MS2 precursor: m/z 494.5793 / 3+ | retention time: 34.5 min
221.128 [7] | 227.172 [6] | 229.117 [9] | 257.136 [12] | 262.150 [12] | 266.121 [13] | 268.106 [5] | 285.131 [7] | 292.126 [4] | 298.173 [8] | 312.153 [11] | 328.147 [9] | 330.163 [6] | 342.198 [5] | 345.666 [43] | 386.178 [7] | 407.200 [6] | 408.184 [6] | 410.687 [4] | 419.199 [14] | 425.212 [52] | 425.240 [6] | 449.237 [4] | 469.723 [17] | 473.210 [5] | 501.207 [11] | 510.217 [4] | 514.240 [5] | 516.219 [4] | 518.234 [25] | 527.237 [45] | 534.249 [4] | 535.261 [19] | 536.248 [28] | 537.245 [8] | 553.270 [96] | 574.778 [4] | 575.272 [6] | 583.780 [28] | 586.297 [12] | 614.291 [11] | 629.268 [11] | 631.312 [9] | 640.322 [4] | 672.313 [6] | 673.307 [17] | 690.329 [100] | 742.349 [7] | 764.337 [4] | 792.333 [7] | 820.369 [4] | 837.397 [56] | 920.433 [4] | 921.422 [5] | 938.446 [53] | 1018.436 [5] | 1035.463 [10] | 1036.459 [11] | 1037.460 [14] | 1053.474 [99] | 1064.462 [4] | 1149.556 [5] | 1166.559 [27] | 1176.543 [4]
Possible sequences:
1) TTIIDTFHQYSR, probability 0.99
Formula: C66H100N18O21; From protein: Protein S100-A9 (S100a9, P31725); Precursor neutral mass: 1480.716 Da
Annotation: 227.172 internal-II | 229.117 internal-ID | 257.136 internal-FH-CO | 262.150 y2 | 266.121 internal-HQ | 285.131 internal-FH | 292.126 internal-QY | 298.173 b3-H2O | 312.153 internal-IDT-H2O | 330.163 internal-IDT | 342.198 internal-IID | 345.666 y5++ | 386.178 internal-TFH | 407.200 y3-H2O | 408.184 y3-NH3 | 410.687 y6-NH3++ | 419.199 y6++ | 425.212 y3 | 469.723 y7++ | 501.207 internal-DTFH | 514.240 internal-TFHQ | 516.219 internal-HQYS | 518.234 y8-H2O++ | 527.237 y8++ | 535.261 y4-H2O | 536.248 y4-NH3 | 553.270 y4 | 574.778 y9-H2O++ | 575.272 y9-NH3++ | 583.780 y9++ | 631.312 y10-H2O++ | 640.322 y10++ | 672.313 y5-H2O | 673.307 y5-NH3 | 690.329 y5 | 820.369 y6-NH3 | 837.397 y6 | 920.433 y7-H2O | 921.422 y7-NH3 | 938.446 y7 | 1035.463 y8-H2O | 1036.459 y8-H2O M+1 | 1037.460 y8-H2O M+2 | 1053.474 y8 | 1166.559 y9

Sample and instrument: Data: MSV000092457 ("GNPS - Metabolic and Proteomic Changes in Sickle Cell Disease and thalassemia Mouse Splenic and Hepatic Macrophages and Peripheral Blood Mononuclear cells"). The sample is from Mus musculus. The study asks how macrophage metabolism and proteome are reprogrammed in two mouse models of beta-globin disorders: Berkeley sickle cell mice (Berk-ss) and beta-thalassemia mice (Hbbth3/+). Both are compared with background C57BL6/J mice. Spleen macrophages, liver macrophages and peripheral blood mononuclear cells were profiled by metabolomics and proteomics. Experimental condition: material: spleen macrophages; health: beta-thalassemia; genotype: Hbbth3/+ (heterozygous beta1/beta2 globin deletion). Protein cleavage by trypsin. Run on timsTOF Pro 2.